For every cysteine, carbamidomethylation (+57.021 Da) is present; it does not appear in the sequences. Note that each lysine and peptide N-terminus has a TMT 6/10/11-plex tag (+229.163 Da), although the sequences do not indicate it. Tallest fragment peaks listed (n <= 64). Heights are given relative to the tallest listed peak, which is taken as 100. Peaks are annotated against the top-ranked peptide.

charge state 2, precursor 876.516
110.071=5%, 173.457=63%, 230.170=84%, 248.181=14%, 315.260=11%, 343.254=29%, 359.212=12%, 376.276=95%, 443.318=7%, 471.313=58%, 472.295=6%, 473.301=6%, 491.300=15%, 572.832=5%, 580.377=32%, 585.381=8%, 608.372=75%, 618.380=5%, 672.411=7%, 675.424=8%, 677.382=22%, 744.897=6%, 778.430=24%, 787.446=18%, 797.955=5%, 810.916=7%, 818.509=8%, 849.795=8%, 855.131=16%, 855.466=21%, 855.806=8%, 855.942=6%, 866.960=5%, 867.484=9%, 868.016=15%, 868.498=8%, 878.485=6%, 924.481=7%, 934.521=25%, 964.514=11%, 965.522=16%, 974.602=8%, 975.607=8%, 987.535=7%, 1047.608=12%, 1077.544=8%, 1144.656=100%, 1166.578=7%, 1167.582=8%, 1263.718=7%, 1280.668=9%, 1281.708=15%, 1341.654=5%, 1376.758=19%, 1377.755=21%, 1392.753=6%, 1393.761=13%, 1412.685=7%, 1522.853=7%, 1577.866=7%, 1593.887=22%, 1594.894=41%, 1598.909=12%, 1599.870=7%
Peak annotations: y1 +K (376.276), y2 +D (491.300), y3 +W (677.382), y4 +T (778.430), y6 +GV (934.521), y7 +L (1047.608), y8 +P (1144.656), y8^2 (572.832), y9 +H (1281.708), b1 +L (343.254), b2 +Q (471.313), b3 +H (608.372), b5 +PL (818.509), b7 +GV (974.602), b10 +TWD (1376.758), y10-NH3 (1392.753), a1 (315.260), a2 (443.318), a3 (580.377), immonium H (110.071), intact tag (230.170), b7 iso1 (975.607), b10 iso1 (1377.755)
Sequence: LQHPLGVTWDK (prob. 0.99)
Mods: only the fixed ones
Chemical formula: C76[13C]8H132N18[15N]2O20
Organism: Homo sapiens

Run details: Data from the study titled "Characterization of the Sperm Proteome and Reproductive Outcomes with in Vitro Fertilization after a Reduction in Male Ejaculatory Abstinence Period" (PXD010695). Biological source: Homo sapiens. Conditions of this sample: material: sperm from semen; clinical group: normal. Proteins were digested with trypsin. MS/MS on Orbitrap Fusion, fragmentation by HCD.